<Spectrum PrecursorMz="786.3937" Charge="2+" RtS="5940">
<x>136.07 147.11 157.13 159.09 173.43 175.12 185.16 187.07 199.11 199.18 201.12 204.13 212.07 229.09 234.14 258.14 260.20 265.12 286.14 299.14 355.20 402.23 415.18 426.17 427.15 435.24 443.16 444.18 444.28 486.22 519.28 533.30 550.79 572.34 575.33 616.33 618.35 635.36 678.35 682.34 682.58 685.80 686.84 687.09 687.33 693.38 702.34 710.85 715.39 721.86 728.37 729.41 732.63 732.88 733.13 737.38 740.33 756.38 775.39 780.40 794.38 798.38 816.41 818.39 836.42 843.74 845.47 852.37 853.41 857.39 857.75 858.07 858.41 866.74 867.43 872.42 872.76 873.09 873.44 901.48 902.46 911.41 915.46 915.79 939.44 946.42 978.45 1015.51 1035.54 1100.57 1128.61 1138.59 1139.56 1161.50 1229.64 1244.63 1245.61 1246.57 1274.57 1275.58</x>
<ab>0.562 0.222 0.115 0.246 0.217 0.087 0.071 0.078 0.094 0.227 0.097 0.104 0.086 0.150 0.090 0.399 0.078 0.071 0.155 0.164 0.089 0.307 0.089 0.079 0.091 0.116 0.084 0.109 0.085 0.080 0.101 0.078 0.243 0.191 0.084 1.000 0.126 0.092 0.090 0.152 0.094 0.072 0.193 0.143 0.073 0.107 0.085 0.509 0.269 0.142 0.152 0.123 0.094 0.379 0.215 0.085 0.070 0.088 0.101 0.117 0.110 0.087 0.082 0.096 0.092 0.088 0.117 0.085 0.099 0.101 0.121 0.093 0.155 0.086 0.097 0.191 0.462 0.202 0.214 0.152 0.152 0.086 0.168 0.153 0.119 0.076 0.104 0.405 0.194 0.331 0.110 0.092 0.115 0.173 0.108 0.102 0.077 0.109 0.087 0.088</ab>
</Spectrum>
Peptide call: NNNTINWVPDSIGK - near certain
Formula: C68H106N20O23; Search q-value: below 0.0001
Assigned peaks: 147.11: y1, 159.09: imm(W), 204.13: y2, 212.07: b2-NH3, 229.09: b2, 258.14: int SIG, 426.17: b4-H2O, 427.15: b4-NH3, 444.18: b4, 519.28: y5, 616.33: y6, 715.39: y7, 857.39: b7, 901.48: y8, 939.44: b8-NH3, 1015.51: y9, 1128.61: y10, 1229.64: y11

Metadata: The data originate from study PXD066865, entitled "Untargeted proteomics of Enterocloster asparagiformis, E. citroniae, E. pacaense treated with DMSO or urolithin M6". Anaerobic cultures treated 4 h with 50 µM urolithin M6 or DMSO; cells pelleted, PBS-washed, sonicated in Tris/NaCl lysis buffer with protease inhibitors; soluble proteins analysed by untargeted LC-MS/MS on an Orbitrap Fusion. Recorded for this sample: material: cell lysate; treatment: vehicle (DMSO); time: 4 h. Digestion: trypsin. Data were collected on Orbitrap Fusion.